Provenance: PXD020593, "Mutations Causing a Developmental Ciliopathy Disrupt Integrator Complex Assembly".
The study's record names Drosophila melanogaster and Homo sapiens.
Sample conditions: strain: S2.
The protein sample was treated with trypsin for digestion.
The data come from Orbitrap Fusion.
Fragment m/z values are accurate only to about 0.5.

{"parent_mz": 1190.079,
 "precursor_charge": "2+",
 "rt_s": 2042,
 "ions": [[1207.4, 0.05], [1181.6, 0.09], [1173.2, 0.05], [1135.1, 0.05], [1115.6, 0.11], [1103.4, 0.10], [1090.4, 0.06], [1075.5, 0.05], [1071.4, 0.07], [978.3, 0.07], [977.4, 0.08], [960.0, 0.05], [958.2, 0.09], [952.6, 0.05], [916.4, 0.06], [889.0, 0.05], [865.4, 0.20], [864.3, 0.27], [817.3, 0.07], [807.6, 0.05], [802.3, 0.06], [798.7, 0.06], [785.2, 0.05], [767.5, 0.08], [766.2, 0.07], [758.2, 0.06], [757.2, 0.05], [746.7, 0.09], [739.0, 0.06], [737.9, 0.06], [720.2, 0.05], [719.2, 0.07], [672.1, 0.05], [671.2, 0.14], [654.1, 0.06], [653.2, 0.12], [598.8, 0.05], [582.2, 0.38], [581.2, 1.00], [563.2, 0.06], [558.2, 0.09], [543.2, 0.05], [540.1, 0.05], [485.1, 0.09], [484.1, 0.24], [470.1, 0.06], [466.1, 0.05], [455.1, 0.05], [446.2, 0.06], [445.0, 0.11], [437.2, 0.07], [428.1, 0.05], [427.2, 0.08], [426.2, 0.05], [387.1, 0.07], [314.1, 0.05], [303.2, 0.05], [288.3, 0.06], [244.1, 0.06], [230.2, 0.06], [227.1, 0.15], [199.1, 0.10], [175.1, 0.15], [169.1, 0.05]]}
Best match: IIIDSEIMQEDDLPWPPPDR, very high, 99%
Modified residues: none
Molecular formula: C106H163N25O35S
Monoisotopic mass: 2378.1464 Da
Intensity explained: 55%
Bonds covered: 11 of 19
From protein: Protein mago nashi (mago, P49028)
Species: Drosophila melanogaster
Measured neutral mass: 2378.143 Da
Order not fixed by the main ion series: I3-D4, S5-E6, I7-E10, P18-D19
Interpreted peaks: y1 at 175.1; a2 at 199.1; b2 at 227.1; y3 at 387.1; a4 at 427.2; b4-18 at 437.2; b4 at 455.1; y4-18 at 466.1; y4 at 484.1; y4 iso1 at 485.1; y5-18 at 563.2; y5 at 581.2; y5 iso1 at 582.2; b6-18 at 653.2; b6-18 iso1 at 654.1; b6 at 671.2; b6 iso1 at 672.1; y6 at 767.5; y7 at 864.3; y8 at 977.4; y9-17 at 1075.5; y10 at 1207.4